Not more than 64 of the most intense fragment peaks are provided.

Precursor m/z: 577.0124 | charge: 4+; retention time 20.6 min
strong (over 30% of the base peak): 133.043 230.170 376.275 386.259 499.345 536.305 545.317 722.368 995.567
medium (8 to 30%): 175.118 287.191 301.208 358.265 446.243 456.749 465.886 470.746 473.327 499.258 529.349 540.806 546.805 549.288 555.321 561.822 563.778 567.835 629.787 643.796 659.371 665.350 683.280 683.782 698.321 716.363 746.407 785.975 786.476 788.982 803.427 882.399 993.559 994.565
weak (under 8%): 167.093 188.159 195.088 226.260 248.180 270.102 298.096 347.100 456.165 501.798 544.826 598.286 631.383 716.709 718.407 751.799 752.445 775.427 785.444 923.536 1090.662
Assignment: [TMT6plex]-GVLC[Carbamidomethyl]SGHGEC[Carbamidomethyl]HC[Carbamidomethyl]GEC[Carbamidomethyl]K[TMT6plex]
How sure: 99%
PTMs: a TMT 6/10/11-plex tag on the N-terminus, carbamidomethylation on C4, carbamidomethylation on C10, carbamidomethylation on C12, carbamidomethylation on C15 and a TMT 6/10/11-plex tag on K16 | Calculated mass: 2304.0274 Da | Share of listed intensity explained: 55% | Bonds covered: 15 of 15 | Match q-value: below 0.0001 | Order not shown by the fragments: none
Ion assignments:
- C(cam) immonium, 133.043
- cleaved tag, 230.170
- b1, 287.191
- int(GEC[Carbamidomethyl]), 347.100
- a2, 358.265
- y1, 376.275
- b2, 386.259
- b7^2, 470.746
- b8^2, 499.258
- b3, 499.345
- y2, 536.305
- b9^2, 563.778
- a4, 631.383
- b10^2, 643.796
- b4, 659.371
- y3, 665.350
- y9^2, 683.280
- y9^2+i, 683.782
- a5, 718.407
- y4, 722.368
- b5, 746.407
- a6, 775.427
- b6, 803.427
- y5, 882.399

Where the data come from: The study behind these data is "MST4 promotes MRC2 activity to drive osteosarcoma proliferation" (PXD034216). The sample material stems from Homo sapiens. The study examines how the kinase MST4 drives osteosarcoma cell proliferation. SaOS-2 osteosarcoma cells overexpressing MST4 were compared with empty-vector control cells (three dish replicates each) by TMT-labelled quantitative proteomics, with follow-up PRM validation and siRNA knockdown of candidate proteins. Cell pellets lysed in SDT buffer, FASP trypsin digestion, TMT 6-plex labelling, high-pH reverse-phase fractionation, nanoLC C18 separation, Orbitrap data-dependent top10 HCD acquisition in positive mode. Conditions of this sample: strain: SaOS-2; material: osteosarcoma cells; tmt mix: MST4 overexpression and empty vector control, three replicates each. The digesting enzyme was trypsin. Data were collected with HCD fragmentation on Orbitrap Fusion.